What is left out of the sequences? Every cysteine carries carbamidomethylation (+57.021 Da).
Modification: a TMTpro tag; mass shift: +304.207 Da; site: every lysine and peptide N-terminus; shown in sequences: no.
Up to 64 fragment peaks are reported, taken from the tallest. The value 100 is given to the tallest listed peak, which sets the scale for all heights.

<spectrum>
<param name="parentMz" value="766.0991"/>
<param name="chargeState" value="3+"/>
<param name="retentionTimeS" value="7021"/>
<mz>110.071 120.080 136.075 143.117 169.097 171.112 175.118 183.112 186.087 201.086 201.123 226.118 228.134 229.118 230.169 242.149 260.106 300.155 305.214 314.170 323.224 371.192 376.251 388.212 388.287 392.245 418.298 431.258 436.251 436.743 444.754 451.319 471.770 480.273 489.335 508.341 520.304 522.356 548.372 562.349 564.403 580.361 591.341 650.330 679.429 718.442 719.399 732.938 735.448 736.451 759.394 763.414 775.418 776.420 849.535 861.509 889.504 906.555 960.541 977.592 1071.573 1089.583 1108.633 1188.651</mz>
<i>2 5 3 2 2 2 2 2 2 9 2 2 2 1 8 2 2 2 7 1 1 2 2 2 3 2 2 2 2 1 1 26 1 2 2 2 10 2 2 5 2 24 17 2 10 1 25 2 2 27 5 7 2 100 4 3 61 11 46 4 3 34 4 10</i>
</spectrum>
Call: SGAAQGLAEVMAGLGVEK (0.99)
Modifications: only the fixed ones; Theoretical neutral mass: 2295.2754 Da; Precursor error: +0.0 ppm; Explained intensity: 87%; Cleavages seen: 16 of 17; Species: Mus musculus; Precursor neutral mass: 2295.275 Da; Stretches of unproven order: G2-A3
Interpreted peaks:
m/z 143.117: internal GL-CO
m/z 171.112: internal GL
m/z 186.087: internal QG
m/z 201.086: internal AE
m/z 201.123: internal EV-CO
m/z 228.134: internal GLG
m/z 229.118: internal EV
m/z 242.149: internal GLA
m/z 260.106: internal MAG
m/z 300.155: internal AEV
m/z 305.214: whole tag
m/z 314.170: internal LAE
m/z 371.192: internal GLAE
m/z 392.245: b1
m/z 431.258: b2-H2O
m/z 451.319: y1
m/z 520.304: b3
m/z 562.349: y2-H2O
m/z 580.361: y2
m/z 591.341: b4
m/z 679.429: y3
m/z 718.442: y4-H2O
m/z 719.399: b5
m/z 736.451: y4
m/z 759.394: b6-NH3
m/z 776.420: b6
m/z 849.535: y5
m/z 861.509: a7
m/z 889.504: b7
m/z 906.555: y6
m/z 960.541: b8
m/z 977.592: y7
m/z 1071.573: b9-H2O
m/z 1089.583: b9
m/z 1108.633: y8
m/z 1188.651: b10

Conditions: Taxon: Mus musculus. Recorded for this sample: material: chondrocytes; extract: total protein (unenriched); fraction: 12. Digestion: trypsin. Run on Orbitrap Fusion Lumos.